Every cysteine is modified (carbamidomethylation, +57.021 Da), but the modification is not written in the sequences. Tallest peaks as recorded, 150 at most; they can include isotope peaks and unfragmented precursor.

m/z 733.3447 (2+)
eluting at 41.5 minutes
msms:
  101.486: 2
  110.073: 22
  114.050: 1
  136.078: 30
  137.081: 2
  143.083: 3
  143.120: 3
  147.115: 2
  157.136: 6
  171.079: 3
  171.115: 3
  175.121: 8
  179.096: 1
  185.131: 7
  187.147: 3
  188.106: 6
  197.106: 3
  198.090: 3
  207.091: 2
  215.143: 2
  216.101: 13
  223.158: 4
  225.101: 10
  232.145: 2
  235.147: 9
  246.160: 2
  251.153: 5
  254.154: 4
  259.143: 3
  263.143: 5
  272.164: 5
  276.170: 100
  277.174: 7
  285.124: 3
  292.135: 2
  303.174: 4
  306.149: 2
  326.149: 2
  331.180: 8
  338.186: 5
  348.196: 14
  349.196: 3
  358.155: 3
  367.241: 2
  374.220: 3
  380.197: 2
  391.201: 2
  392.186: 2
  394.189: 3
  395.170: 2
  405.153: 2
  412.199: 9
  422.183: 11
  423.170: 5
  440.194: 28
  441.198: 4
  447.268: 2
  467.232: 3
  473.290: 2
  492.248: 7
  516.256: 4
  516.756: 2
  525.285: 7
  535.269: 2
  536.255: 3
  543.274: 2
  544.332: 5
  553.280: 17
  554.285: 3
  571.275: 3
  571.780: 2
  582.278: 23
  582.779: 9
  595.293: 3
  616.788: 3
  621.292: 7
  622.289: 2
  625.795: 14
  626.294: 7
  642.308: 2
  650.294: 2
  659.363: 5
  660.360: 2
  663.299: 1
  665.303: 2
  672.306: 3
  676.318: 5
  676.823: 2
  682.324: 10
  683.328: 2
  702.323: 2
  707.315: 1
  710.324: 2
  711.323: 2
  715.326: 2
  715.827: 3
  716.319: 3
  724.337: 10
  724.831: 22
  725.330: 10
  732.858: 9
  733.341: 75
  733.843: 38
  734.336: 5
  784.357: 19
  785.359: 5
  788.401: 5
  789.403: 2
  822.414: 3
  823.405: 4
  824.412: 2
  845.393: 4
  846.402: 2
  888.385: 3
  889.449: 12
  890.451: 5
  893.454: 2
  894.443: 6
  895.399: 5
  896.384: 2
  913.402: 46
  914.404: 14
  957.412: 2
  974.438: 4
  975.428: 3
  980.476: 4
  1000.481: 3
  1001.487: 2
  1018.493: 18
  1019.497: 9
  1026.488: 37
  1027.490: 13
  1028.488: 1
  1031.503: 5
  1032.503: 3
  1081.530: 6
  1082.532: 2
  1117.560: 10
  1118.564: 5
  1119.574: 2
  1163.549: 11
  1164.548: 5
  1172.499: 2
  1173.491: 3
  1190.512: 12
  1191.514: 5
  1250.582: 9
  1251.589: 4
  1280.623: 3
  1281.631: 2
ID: NTSHIEYETDTR (prob. 99%)
PTMs: none | Chemical formula: C60H92N18O25 | Calculated mass: 1464.6481 Da | Precursor error: +18.2 ppm | Bond coverage: 11 of 11 | Taxon: Carnobacterium maltaromaticum | Precursor neutral mass: 1464.675 Da | Residues whose order the peaks leave open: none
Explained peaks:
110.073,imm(H)
136.078,imm(Y)
137.081,imm(Y) isotope
175.121,y1
188.106,a2
197.106,SH-CO internal
198.090,b2-H2O
207.091,SH-H2O internal
216.101,b2
223.158,HI-CO internal
225.101,SH internal
251.153,HI internal
259.143,y2-NH3
276.170,y2
277.174,y2 isotope
285.124,b3-H2O
326.149,TSH internal
338.186,SHI internal
380.197,HIE internal
391.201,y3
412.199,a4
422.183,b4-H2O
423.170,b4-NH3
440.194,b4
441.198,b4 isotope
467.232,SHIE internal
492.248,y4
525.285,a5
535.269,b5-H2O
536.255,b5-NH3
553.280,b5
554.285,b5 isotope
582.278,y9++
582.779,y9++ isotope
616.788,y10-H2O++
621.292,y5
625.795,y10++
626.294,y10++ isotope
665.303,b6-NH3
676.318,y11++
676.823,y11++ isotope
682.324,b6
683.328,b6 isotope
724.337,p-H2O++
724.831,p-NH3++
725.330,p-NH3++ isotope
733.341,p++
733.843,p++ isotope
784.357,y6
785.359,y6 isotope
845.393,b7
846.402,b7 isotope
895.399,y7-H2O
913.402,y7
914.404,y7 isotope
957.412,b8-NH3
974.438,b8
1026.488,y8
1027.490,y8 isotope
1028.488,y8 2nd isotope
1163.549,y9
1164.548,y9 isotope
1172.499,b10-H2O
1173.491,b10-NH3
1190.512,b10
1191.514,b10 isotope
1250.582,y10
1251.589,y10 isotope

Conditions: The sample: material: bacterial cells; medium: meat simulation medium; time: exponential growth phase. Digestion of the proteins employed trypsin. Fragmentation: HCD; instrument: Q Exactive HF-X.